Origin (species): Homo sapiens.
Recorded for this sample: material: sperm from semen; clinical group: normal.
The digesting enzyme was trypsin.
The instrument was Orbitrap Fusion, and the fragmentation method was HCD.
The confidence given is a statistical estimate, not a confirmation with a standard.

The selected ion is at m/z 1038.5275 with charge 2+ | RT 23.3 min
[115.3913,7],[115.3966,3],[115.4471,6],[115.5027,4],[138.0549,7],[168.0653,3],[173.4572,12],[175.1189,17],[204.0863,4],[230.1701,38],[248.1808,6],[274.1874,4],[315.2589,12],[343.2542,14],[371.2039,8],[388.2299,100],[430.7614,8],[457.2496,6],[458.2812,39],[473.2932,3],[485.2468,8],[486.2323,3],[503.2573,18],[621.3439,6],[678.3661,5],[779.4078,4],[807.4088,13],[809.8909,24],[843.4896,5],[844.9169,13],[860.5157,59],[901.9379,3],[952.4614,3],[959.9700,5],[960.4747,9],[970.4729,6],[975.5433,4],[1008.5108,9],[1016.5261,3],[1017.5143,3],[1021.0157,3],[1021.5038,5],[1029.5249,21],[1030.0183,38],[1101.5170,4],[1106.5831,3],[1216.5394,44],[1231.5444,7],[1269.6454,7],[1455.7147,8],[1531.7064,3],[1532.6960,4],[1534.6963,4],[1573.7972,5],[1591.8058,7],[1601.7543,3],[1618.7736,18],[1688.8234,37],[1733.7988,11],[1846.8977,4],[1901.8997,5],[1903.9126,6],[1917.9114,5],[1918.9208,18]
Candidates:
1. (+229.16)-IDYGEYMDK(+229.16)N(+0.98)NVR [99%]
PTMs: a TMT 6/10/11-plex tag on the N-terminus, a TMT 6/10/11-plex tag on K9 and deamidation on N10 | Elemental formula: C85[13C]8H144N20[15N]2O29S | Mass error: +0.2 ppm | Matched intensity: 78% | From protein: Single-stranded DNA-binding protein, mitochondrial (SSBP1, Q04837) | Location: 114-126 | Neutral mass: 2075.040 Da | Order taken from the database: none
What each peak is:
* 175.1189 = y(1)
* 274.1874 = y(2)
* 388.2299 = y(3)
* 503.2573 = y(4)
* 860.5157 = y(5)
* 975.5433 = y(6)
* 1106.5831 = y(7)
* 1269.6454 = y(8)
* 1455.7147 = y(10)
* 1618.7736 = y(11)
* 809.8909 = y(11)++
* 1733.7988 = y(12)
* 343.2542 = b(1)
* 458.2812 = b(2)
* 621.3439 = b(3)
* 678.3661 = b(4)
* 807.4088 = b(5)
* 970.4729 = b(6)
* 1101.5170 = b(7)
* 1216.5394 = b(8)
* 1573.7972 = b(9)
* 1688.8234 = b(10)
* 844.9169 = b(10)++
* 901.9379 = b(11)++
* 371.2039 = y(3)-NH3
* 485.2468 = y(4)-H2O
* 486.2323 = y(4)-NH3
* 843.4896 = y(5)-NH3
* 1601.7543 = y(11)-NH3
* 952.4614 = b(6)-H2O
* 315.2589 = a(1)
* 1029.5249 = prec-H2O++
* 1030.0183 = prec-NH3++
* 473.2932 = int(DK(+229.16))
* 230.1701 = intact tag